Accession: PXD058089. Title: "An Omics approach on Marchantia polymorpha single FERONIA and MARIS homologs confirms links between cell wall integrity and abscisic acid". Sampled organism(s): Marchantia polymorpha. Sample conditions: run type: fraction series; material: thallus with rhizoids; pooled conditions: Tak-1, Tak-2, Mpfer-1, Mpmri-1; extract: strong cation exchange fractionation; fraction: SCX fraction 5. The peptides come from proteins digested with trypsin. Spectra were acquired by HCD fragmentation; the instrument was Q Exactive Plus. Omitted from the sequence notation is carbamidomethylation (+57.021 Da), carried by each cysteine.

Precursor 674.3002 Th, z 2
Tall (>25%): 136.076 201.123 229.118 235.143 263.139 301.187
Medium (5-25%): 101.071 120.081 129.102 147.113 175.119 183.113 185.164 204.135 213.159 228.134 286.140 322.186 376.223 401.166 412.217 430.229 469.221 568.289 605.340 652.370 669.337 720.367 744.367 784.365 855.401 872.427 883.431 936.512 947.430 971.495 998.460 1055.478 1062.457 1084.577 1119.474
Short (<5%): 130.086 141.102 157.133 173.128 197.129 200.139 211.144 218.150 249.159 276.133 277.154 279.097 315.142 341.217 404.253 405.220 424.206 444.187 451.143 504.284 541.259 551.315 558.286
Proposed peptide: DLGDYDTVM[+15.9949]FR
Reliability: 99%
Measured neutral mass: 1346.586 Da
Peak labels:
ion	m/z
y1	175.119
y2	322.186
y3	469.221
y4	568.289
y5	669.337
y6	784.365
y7	947.430
y8	1062.457
y9	1119.474
b2	229.118
b3	286.140
b4	401.166
y5-CH4SO	605.340
y6-CH4SO	720.367
y7-CH4SO	883.431
y8-CH4SO	998.460
y9-CH4SO	1055.478
a2	201.123
DY internal	279.097
GDYD internal	451.143
Imm-F	120.081
Imm-Y	136.076
Probably mixed in: VYLVQWQEPGK/2 at m/z 673.86, with y1 147.113, y2 204.135, b2 263.139, y3 301.187, b3 376.223, y4 430.229, y5 558.286, y6 744.367, y7 872.427, y8 971.495, y9 1084.577